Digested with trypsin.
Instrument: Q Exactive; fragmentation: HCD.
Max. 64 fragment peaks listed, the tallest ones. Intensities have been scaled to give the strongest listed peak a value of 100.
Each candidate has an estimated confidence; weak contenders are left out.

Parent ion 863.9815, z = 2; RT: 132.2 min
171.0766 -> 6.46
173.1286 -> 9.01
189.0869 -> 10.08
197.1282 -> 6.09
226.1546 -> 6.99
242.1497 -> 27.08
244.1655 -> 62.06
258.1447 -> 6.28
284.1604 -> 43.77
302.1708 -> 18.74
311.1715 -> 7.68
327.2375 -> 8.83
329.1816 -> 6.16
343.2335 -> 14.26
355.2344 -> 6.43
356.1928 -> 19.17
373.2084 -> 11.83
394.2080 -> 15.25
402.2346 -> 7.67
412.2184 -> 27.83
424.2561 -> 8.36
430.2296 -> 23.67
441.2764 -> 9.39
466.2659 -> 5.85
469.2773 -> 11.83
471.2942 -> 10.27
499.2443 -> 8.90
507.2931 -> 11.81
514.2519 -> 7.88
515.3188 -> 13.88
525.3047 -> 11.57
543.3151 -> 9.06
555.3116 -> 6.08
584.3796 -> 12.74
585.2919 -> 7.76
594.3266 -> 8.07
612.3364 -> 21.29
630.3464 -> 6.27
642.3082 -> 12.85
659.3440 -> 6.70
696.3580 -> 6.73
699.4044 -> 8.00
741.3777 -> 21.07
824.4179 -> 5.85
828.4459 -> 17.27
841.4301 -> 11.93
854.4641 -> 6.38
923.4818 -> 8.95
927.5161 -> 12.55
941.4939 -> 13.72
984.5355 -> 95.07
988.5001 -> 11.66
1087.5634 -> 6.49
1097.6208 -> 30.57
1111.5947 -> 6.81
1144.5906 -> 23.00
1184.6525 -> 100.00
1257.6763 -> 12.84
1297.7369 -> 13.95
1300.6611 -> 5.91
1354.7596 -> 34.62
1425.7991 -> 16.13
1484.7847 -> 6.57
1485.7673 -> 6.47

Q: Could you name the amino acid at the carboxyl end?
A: K, lysine.

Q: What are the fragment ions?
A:
244.1655 → y2
343.2335 → y3
471.2942 → y4
584.3796 → y5
699.4044 → y6
828.4459 → y7
927.5161 → y8
984.5355 → y9
1097.6208 → y10
1184.6525 → y11
1297.7369 → y12
1354.7596 → y13
1425.7991 → y14
189.0869 → b2
302.1708 → b3
373.2084 → b4
430.2296 → b5
543.3151 → b6
630.3464 → b7
226.1546 → y2-H2O
171.0766 → b2-H2O
284.1604 → b3-H2O
412.2184 → b5-H2O
525.3047 → b6-H2O
612.3364 → b7-H2O
402.2346 → a5
515.3188 → a6
197.1282 → internal-VP
258.1447 → internal-GIS
329.1816 → internal-AGIS
355.2344 → internal-LAGI

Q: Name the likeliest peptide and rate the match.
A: STLAGISIGVEDLQVPK
P(correct): 0.99
Looks chimeric with: IQNLIGVFPEEELPK (2+), giving b2 242.1497, b3 356.1928, b4 469.2773, y7 841.4301, y8 988.5001, y9 1087.5634, y10 1144.5906, y11 1257.6763